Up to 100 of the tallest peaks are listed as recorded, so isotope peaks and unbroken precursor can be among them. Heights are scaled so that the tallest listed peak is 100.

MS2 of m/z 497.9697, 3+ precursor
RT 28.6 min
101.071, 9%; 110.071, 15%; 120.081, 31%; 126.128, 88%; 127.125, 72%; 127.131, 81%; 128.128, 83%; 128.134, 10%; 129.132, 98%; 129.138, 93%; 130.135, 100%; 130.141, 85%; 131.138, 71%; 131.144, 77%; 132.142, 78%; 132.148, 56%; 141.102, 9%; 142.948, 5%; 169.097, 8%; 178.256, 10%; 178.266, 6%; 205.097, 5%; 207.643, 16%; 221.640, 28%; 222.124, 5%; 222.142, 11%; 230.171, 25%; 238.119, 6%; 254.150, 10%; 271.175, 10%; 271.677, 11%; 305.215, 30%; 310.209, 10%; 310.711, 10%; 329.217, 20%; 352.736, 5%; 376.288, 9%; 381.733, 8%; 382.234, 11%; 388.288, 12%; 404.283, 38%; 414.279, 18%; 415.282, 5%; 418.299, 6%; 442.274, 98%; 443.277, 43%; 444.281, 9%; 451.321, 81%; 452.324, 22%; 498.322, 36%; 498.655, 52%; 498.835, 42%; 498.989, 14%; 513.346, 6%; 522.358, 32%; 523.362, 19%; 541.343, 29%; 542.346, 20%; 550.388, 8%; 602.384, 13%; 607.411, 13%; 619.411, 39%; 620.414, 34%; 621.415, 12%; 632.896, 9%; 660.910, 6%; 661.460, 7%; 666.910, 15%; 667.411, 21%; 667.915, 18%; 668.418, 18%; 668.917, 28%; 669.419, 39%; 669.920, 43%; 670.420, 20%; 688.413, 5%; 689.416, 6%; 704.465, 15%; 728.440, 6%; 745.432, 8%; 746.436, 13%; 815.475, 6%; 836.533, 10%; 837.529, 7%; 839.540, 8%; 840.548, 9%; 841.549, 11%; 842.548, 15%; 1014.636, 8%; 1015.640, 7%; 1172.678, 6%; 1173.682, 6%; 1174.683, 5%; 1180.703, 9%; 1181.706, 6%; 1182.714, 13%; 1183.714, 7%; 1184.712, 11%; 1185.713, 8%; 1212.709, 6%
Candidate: [TMTpro]-HVFGQPAK[TMTpro]
Reliability: 99%
Modifications: a TMTpro tag on the N-terminus and a TMTpro tag on K8 | Formula: C57[13C]14H112N14[15N]4O16 | Theoretical neutral mass: 1490.8855 Da | Mass error: +1.2 ppm | Share of listed intensity explained: 65% | Bond coverage: 7 of 7 | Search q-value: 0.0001 | From protein: Coronin-1A (Coro1a, O89053)
Labelled peaks:
451.321	y1 +K[TMTpro]
522.358	y2 +A
619.411	y3 +P
310.209	y3^2
442.274	b1 +[TMTpro]-H
221.640	b1^2
541.343	b2 +V
271.175	b2^2
688.413	b3 +F
745.432	b4 +G
602.384	y3-NH3
414.279	a1
513.346	a2
101.071	imm Q
110.071	imm H
120.081	imm F
305.215	tag ion
126.128	tag reporter
127.125	tag reporter
127.131	tag reporter
128.128	tag reporter
128.134	tag reporter
129.132	tag reporter
129.138	tag reporter
130.135	tag reporter
130.141	tag reporter
131.138	tag reporter
131.144	tag reporter
132.142	tag reporter
132.148	tag reporter
222.142	b1^2 isotope
415.282	a1 isotope
443.277	b1 isotope
444.281	b1 2nd isotope
452.324	y1 isotope
523.362	y2 isotope
542.346	b2 isotope

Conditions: The sample was taken from Mus musculus. Sample conditions: material: heart. The proteins were cleaved with trypsin. Setup: Orbitrap Fusion Lumos, HCD.